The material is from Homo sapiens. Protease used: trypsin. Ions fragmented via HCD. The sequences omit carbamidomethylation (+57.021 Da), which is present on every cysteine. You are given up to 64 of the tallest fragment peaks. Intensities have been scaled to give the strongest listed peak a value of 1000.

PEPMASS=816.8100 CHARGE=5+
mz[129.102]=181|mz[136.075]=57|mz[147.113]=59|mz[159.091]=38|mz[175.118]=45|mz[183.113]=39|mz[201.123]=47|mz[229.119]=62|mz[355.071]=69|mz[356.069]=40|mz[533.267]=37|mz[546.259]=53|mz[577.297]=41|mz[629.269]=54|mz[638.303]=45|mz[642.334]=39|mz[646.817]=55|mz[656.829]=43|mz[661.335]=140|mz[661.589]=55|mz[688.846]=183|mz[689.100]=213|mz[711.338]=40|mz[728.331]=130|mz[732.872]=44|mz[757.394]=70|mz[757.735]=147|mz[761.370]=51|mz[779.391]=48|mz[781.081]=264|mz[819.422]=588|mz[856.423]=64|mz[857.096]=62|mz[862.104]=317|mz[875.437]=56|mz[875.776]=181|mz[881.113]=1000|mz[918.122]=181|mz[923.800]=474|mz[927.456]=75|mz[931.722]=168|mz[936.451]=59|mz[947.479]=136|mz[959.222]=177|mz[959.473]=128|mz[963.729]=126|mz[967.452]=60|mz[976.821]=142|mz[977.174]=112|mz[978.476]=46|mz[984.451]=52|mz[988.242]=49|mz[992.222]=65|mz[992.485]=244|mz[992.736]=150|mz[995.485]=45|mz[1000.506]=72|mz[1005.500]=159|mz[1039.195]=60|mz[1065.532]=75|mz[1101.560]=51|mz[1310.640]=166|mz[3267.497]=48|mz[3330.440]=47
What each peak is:
136.075 → imm. Y
175.118 → y1
201.123 → a2
229.119 → b2
533.267 → b10++
577.297 → y9-NH3++
646.817 → b13-H2O++
711.338 → b14-NH3++
757.394 → y19+++
757.735 → y19+++ iso1
781.081 → y20+++
819.422 → y21+++
862.104 → y22+++
881.113 → y23+++
923.800 → y24+++
947.479 → y25+++
1005.500 → y27+++
1065.532 → b10
1310.640 → b13
ID: LDQGNLHTSVSSAQGQDAAQSEEKRGITARELYSYLR via the M+1 peak (90%)
Mods: none | Elemental formula: C171H276N54O62 | Theoretical neutral mass: 4078.0104 Da | Bond coverage: 10 of 36 | Source protein: Cornulin (CRNN, Q9UBG3) | Location: 455-491 | Residues whose order the peaks leave open: L1-D2, Q3-V10, A19-L36